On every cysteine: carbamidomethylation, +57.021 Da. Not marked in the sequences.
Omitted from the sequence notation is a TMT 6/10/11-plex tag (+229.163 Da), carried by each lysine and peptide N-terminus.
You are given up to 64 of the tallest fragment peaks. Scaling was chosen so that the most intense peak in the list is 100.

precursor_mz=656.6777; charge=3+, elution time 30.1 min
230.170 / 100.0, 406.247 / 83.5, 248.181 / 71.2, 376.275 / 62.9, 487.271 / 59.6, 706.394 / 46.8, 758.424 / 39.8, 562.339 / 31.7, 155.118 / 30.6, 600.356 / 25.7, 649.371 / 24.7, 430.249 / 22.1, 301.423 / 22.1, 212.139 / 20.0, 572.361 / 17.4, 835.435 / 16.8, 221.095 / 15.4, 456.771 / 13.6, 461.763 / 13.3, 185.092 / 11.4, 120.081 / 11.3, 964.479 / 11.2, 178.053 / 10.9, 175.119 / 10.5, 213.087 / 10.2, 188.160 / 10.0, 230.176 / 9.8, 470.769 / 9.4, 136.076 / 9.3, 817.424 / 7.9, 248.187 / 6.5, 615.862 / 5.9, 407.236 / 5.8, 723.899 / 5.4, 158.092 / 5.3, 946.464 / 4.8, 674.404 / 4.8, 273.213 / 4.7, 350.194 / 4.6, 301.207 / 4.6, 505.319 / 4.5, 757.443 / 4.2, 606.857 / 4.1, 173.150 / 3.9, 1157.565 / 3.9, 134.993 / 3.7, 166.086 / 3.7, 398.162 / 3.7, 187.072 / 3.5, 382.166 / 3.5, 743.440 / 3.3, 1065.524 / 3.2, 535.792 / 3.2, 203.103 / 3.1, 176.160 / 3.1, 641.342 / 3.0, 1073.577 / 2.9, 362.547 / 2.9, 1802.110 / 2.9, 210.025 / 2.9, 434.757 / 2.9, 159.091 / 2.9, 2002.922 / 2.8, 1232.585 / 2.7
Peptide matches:
* AEGLGM[Oxidation]VTEEGSGEK (very likely)
PTMs: oxidation on M6
Chemical formula: C76[13C]8H140N18[15N]2O31S
Precursor error: +9.6 ppm
Matched intensity: 47%
Neutral mass: 1967.011 Da
Fragment annotation:
y1 376.275
y2 505.319
y3 562.339
y4 649.371
y5 706.394
y6 835.435
y7 964.479
y8 1065.524
b1 301.207
b2 430.249
b3 487.271
b4 600.356
y6-H2O 817.424
y7-H2O 946.464
a1 273.213
a4 572.361
tag ion 230.170

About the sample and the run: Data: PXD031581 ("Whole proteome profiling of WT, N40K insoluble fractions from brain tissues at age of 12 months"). This one is from Mus musculus. Proteins were cut into peptides with trypsin. Instrument = Q Exactive HF; fragmentation = HCD.